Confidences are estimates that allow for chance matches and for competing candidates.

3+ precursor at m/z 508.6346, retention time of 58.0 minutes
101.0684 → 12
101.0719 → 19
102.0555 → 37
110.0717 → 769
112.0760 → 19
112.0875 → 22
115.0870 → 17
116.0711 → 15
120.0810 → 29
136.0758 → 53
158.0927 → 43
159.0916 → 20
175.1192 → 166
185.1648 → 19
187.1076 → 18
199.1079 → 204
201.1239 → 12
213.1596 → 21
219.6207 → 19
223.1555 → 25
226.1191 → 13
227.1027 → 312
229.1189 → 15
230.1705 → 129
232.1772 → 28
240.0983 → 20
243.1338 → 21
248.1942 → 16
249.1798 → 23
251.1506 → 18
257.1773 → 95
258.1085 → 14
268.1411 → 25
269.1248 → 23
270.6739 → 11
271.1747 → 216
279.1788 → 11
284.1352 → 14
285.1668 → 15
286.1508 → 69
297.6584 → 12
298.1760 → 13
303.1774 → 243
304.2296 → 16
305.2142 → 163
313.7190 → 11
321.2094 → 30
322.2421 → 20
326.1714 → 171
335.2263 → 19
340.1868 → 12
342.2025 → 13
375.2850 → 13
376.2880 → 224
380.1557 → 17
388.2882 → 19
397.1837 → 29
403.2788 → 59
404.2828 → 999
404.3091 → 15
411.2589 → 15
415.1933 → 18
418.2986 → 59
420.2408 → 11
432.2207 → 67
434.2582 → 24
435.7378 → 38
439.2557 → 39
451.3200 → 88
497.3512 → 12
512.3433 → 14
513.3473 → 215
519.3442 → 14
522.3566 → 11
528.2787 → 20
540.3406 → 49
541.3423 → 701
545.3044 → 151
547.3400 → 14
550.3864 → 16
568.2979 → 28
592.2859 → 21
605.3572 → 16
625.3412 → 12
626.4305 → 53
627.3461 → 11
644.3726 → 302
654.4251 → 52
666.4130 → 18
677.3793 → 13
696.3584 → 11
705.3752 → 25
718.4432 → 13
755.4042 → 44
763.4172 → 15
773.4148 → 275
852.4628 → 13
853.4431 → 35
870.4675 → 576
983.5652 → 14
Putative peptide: (tmtpro)-VHIPEVLEQR (prob. 0.99)
Modifications: a TMTpro tag on the N-terminus
Calculated monoisotopic mass: 1522.8792 Da
Mass error: +1.8 ppm
Share of listed intensity explained: 83%
Backbone bonds with an ion: 9 of 9
Stretches of unproven order: none
Identified fragments:
ion	m/z
y1	175.1192
y2	303.1774
y3	432.2207
y4	545.3044
y5	644.3726
y6	773.4148
y7	870.4675
y7 2+	435.7378
b1	404.2828
b2	541.3423
b2 2+	271.1747
b3	654.4251
y1-NH3	158.0927
y2-H2O	285.1668
y2-NH3	286.1508
y3-NH3	415.1933
y4-NH3	528.2787
y5-NH3	627.3461
y6-H2O	755.4042
y7-H2O	852.4628
y7-NH3	853.4431
a1	376.2880
a2	513.3473
a3	626.4305
VL-CO internal	185.1648
PE-CO internal	199.1079
EV-CO internal	201.1239
VL internal	213.1596
HI-CO internal	223.1555
PE internal	227.1027
EV internal	229.1189
EQ-H2O internal	240.0983
LE internal	243.1338
HI internal	251.1506
EQ internal	258.1085
PEV internal	326.1714
IPE internal	340.1868
EVL internal	342.2025
IPEV internal	439.2557
PEVLE internal	568.2979
PEVLEQ internal	696.3584
imm(Q)	101.0719
imm(E)	102.0555
imm(H)	110.0717
imm(R-NH3)	112.0875
intact tag	305.2142

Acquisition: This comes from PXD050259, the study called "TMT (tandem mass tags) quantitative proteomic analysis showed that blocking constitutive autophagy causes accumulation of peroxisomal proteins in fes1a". The sample was taken from Arabidopsis thaliana. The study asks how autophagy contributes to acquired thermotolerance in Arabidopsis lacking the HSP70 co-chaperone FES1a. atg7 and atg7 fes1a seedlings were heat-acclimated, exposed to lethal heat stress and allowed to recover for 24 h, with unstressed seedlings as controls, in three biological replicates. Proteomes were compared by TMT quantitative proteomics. Sample details: material: seedlings; medium: MS solid medium. Proteins were cut into peptides with trypsin. Instrument: Q Exactive HF; fragmentation: HCD.